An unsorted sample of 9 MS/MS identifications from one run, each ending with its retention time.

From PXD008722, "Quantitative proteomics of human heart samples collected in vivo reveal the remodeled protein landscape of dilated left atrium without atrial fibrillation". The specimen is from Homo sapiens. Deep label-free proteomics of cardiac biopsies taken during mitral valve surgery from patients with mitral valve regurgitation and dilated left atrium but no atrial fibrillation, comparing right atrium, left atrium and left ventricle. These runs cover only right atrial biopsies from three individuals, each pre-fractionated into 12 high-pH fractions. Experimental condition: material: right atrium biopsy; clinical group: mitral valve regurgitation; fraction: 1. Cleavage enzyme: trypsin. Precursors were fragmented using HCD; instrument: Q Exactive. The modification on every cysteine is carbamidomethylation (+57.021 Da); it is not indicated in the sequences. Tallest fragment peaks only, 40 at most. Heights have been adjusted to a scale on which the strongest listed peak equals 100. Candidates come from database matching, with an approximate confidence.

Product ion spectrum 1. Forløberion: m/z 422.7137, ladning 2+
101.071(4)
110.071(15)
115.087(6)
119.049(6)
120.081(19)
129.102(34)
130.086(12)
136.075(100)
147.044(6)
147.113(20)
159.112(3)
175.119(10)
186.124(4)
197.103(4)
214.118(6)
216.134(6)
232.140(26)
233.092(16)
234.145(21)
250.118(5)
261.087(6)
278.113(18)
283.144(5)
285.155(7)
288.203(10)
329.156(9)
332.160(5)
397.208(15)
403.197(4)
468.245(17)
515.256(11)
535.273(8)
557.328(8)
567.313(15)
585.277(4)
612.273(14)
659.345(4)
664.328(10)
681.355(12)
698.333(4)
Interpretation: YNVAYSK [almost certain]
Assigned peaks: {"y1-H2O": 129.102, "y1-NH3": 130.086, "Imm-Y": 136.075, "y1": 147.113, "int(NV-CO)": 186.124, "int(NV)": 214.118, "y2-H2O": 216.134, "y2": 234.145, "a2": 250.118, "b2-NH3": 261.087, "b2": 278.113, "int(NVA)": 285.155, "y3": 397.208, "y4": 468.245, "y5": 567.313, "y6-NH3": 664.328, "y6": 681.355}
Retention time: 15.7 min

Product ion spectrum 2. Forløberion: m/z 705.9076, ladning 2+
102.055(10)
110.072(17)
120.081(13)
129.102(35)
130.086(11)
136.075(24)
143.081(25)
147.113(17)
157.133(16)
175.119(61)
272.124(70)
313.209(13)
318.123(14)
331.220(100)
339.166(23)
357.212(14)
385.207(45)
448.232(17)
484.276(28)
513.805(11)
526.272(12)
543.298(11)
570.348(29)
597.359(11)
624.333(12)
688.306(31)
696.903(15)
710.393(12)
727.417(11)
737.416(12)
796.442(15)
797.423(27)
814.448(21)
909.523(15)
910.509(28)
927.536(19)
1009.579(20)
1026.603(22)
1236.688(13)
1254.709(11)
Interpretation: AAEIVLSALPDRR [almost certain]
Assigned peaks: {"Imm-E": 102.055, "b2": 143.081, "y1": 175.119, "b3": 272.124, "y2-H2O": 313.209, "y2": 331.220, "a4": 357.212, "b4": 385.207, "b5": 484.276, "y9++": 513.805, "y4-NH3": 526.272, "y4": 543.298, "y10++": 570.348, "b6": 597.359, "p-H2O++": 696.903, "y6-NH3": 710.393, "y6": 727.417, "b8-H2O": 737.416, "y7-H2O": 796.442, "y7-NH3": 797.423, "y7": 814.448, "y8-H2O": 909.523, "y8-NH3": 910.509, "y8": 927.536, "y9-NH3": 1009.579, "y9": 1026.603, "b12": 1236.688}
Retention time: 39.0 min

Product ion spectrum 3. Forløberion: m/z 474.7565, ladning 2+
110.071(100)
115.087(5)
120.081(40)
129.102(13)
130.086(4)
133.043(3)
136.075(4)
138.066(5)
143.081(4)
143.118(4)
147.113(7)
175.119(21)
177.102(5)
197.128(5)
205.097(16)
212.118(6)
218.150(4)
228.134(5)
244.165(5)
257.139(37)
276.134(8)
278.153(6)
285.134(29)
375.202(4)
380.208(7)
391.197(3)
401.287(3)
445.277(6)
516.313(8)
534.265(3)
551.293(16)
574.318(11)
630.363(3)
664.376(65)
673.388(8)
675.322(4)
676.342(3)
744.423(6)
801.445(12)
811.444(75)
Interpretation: HFINYVR [almost certain]
Assigned peaks: {"Imm-H": 110.071, "Imm-F": 120.081, "Imm-Y": 136.075, "y1": 175.119, "int(IN)": 228.134, "a2": 257.139, "b2": 285.134, "int(FIN)": 375.202, "b3-H2O": 380.208, "int(INY)": 391.197, "y4-NH3": 534.265, "y4": 551.293, "y5": 664.376, "b5": 675.322, "y6": 811.444}
Retention time: 21.5 min

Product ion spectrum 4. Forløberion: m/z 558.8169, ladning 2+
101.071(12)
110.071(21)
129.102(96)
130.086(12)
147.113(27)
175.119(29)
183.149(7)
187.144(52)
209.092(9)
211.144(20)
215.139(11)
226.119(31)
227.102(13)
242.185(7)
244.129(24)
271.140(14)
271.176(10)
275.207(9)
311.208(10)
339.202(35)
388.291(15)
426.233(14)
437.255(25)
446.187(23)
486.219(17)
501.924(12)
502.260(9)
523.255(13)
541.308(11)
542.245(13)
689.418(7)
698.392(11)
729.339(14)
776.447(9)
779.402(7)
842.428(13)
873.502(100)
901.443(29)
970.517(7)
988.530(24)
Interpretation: KDPSSVDIKK [almost certain]
Assigned peaks: {"y1-H2O": 129.102, "y1-NH3": 130.086, "y1": 147.113, "b2-H2O": 226.119, "b2-NH3": 227.102, "int(IK)": 242.185, "b2": 244.129, "y2": 275.207, "y3": 388.291, "y8++": 437.255, "int(PSSVD)": 486.219, "y6": 689.418, "b7": 729.339, "y7": 776.447, "b8": 842.428, "y8": 873.502, "b9": 970.517, "y9": 988.530}
Retention time: 8.7 min

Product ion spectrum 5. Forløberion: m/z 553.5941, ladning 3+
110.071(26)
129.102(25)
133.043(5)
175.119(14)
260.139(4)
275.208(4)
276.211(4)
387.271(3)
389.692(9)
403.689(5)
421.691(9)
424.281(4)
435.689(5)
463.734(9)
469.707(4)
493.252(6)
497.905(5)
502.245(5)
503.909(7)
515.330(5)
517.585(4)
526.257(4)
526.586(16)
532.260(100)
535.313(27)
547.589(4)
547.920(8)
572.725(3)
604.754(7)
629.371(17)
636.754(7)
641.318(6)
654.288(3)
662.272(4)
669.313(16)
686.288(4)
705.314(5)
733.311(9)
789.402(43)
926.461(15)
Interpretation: RTPM[Oxidation]CAHCNQVIR [almost certain]
Assigned peaks: {"Imm-H": 110.071, "Imm-C(cam)": 133.043, "y1": 175.119, "y3": 387.271, "b7++": 435.689, "y7++": 463.734, "b4": 502.245, "y4": 515.330, "p-CH4SO+++": 532.260, "p-H2O+++": 547.589, "p-NH3+++": 547.920, "b9++": 572.725, "y5": 629.371, "b10++": 636.754, "b5": 662.272, "b6-CH4SO": 669.313, "b11++": 686.288, "a6": 705.314, "b6": 733.311, "y6": 789.402, "y7": 926.461}
Retention time: 9.6 min

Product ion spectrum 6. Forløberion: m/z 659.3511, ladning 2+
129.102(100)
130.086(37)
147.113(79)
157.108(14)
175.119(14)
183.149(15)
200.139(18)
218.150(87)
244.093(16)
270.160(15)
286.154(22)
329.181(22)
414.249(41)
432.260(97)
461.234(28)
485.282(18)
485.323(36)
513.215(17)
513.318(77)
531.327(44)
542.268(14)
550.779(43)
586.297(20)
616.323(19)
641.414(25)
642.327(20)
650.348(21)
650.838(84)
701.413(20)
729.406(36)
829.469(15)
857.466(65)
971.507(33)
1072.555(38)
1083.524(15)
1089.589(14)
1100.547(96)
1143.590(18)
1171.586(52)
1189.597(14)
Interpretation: RKAEMLQNEAK [almost certain]
Assigned peaks: {"y1-H2O": 129.102, "y1-NH3": 130.086, "y1": 147.113, "y2-H2O": 200.139, "y2": 218.150, "int(NE)": 244.093, "y3-H2O": 329.181, "y4": 461.234, "b4": 485.282, "b9-NH3++": 542.268, "b9++": 550.779, "b10++": 586.297, "b5": 616.323, "p-H2O++": 650.348, "p-NH3++": 650.838, "a6": 701.413, "b6": 729.406, "a7": 829.469, "b7": 857.466, "b8": 971.507, "a9": 1072.555, "b9-NH3": 1083.524, "b9": 1100.547, "y10-H2O": 1143.590, "b10": 1171.586}
Retention time: 8.2 min

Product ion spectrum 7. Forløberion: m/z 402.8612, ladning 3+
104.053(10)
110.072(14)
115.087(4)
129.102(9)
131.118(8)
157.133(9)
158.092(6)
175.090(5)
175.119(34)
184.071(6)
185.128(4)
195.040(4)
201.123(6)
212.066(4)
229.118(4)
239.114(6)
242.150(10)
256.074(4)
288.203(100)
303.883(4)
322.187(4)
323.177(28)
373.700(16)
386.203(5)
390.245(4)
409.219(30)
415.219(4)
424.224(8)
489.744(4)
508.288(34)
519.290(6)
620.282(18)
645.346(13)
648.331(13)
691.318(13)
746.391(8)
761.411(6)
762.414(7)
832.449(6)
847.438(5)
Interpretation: NNMTTHVSFR [almost certain]
Assigned peaks: {"Imm-M": 104.053, "Imm-H": 110.072, "y1-NH3": 158.092, "y1": 175.119, "b2-NH3": 212.066, "int(TH)": 239.114, "y2": 322.187, "y5++": 323.177, "y6++": 373.700, "y3": 409.219, "y7-H2O++": 415.219, "y7++": 424.224, "y8++": 489.744, "y4": 508.288, "y5": 645.346, "y6": 746.391, "y7": 847.438}
Retention time: 19.7 min

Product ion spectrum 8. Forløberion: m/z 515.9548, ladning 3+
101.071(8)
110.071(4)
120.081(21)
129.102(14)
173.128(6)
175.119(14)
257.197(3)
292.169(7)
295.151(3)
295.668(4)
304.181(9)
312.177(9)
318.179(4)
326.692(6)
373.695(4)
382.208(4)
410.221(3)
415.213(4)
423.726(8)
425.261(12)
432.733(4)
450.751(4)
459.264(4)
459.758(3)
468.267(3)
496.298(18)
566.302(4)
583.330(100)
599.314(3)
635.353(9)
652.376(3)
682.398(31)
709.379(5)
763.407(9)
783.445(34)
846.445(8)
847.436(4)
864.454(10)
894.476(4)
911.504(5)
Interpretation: KKGSSFQTVSALHR [almost certain]
Assigned peaks: {"Imm-Q": 101.071, "Imm-H": 110.071, "Imm-F": 120.081, "b2++": 129.102, "y1": 175.119, "b2": 257.197, "y5++": 292.169, "y2-NH3": 295.151, "y2": 312.177, "b6++": 318.179, "b7-NH3++": 373.695, "b7++": 382.208, "b8-H2O++": 423.726, "y3": 425.261, "b8++": 432.733, "y4": 496.298, "y5-NH3": 566.302, "y5": 583.330, "b6": 635.353, "y6": 682.398, "y13++": 709.379, "b7": 763.407, "y7": 783.445, "b8-H2O": 846.445, "b8-NH3": 847.436, "b8": 864.454, "y8-NH3": 894.476, "y8": 911.504}
Retention time: 13.5 min

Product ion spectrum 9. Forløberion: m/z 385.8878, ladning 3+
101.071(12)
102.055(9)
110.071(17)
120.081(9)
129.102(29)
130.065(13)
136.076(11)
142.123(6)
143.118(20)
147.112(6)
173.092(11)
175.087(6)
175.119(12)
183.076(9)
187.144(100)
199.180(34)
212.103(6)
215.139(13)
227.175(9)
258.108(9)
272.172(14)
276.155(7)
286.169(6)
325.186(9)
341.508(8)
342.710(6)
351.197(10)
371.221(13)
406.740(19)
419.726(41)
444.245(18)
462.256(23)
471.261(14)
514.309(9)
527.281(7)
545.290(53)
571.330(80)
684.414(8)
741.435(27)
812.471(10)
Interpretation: TIEAGIGKNPR [almost certain]
Assigned peaks: {"Imm-E": 102.055, "y1": 175.119, "a2": 187.144, "int(NP)": 212.103, "b2": 215.139, "int(EAG)": 258.108, "y2": 272.172, "y5++": 286.169, "y6++": 342.710, "y7++": 371.221, "y8++": 406.740, "y9-H2O++": 462.256, "y9++": 471.261, "y4": 514.309, "y5": 571.330, "y6": 684.414, "y7": 741.435, "y8": 812.471}
Retention time: 14.7 min